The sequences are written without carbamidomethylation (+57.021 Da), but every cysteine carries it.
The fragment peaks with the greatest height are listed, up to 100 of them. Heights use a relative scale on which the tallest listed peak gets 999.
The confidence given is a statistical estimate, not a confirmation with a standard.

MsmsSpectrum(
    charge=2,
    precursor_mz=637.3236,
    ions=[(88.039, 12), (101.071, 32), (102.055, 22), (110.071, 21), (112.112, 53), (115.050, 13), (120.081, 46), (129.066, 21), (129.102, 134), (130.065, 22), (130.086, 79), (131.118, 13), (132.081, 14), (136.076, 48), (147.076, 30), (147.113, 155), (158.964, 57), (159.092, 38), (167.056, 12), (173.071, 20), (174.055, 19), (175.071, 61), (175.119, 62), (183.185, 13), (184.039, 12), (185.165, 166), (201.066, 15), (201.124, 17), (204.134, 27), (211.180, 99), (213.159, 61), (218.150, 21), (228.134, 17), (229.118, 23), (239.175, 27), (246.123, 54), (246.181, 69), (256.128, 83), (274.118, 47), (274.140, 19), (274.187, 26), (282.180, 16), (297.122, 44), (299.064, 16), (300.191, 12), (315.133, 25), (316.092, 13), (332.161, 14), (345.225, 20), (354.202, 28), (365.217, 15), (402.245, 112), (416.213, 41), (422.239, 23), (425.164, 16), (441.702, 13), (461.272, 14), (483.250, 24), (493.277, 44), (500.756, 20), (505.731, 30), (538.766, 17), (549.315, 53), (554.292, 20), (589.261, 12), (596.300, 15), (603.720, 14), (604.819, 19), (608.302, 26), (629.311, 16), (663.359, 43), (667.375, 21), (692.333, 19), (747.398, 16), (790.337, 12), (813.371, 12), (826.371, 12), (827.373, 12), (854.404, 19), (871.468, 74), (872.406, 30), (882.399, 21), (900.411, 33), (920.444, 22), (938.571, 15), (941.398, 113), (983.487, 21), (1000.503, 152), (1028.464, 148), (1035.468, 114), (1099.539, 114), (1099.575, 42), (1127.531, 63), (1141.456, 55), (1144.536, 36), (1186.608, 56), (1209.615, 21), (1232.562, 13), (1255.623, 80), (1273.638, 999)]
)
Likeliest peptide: unknown
Observed mass: 1272.633 Da

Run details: Source organism: Candidatus Nitrosocaldus cavascurensis. Conditions of this sample: material: cell membrane fraction; medium: freshwater medium with 1 mM ammonium chloride and 1 mM pyruvate; setting: bioreactor batch culture at 68 °C, pH 7.0; extract: n-dodecyl-beta-D-maltoside solubilized membrane proteins, blue-native PAGE gel bands. Digestion was done with trypsin. The experiment used Q Exactive HF as its mass spectrometer. Multiply charged fragments may be listed at their singly charged m/z, since the data were charge-deconvoluted.